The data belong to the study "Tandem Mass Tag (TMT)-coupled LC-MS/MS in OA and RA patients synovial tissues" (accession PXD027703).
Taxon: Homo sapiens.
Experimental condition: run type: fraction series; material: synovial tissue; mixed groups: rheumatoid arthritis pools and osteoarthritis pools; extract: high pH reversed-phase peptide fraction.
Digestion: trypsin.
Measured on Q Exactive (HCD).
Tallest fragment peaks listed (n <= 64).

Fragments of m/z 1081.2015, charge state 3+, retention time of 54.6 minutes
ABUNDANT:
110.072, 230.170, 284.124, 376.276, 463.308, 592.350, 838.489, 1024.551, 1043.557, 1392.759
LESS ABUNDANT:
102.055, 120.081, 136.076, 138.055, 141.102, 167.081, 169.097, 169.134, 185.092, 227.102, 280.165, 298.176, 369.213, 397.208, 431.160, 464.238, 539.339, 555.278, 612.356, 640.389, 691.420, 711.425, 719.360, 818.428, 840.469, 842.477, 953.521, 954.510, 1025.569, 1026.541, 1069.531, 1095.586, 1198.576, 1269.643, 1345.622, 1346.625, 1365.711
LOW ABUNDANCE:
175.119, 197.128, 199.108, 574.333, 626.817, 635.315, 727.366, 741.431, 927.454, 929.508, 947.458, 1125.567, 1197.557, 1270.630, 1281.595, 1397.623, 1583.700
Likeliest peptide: [TMT6plex]-ALLEGESNPEIVIWAEHVENM[Oxidation]PSEFR
Confidence: 0.60
Precursor neutral mass: 3240.583 Da
Annotated peaks:
Imm-E: 102.055
Imm-H: 110.072
Imm-F: 120.081
y1: 175.119
whole tag: 230.170
y5: 635.315
b6: 842.477
b7: 929.508
b8-17: 1026.541
b8: 1043.557
y10-64: 1197.557
b10: 1269.643
b11-17: 1365.711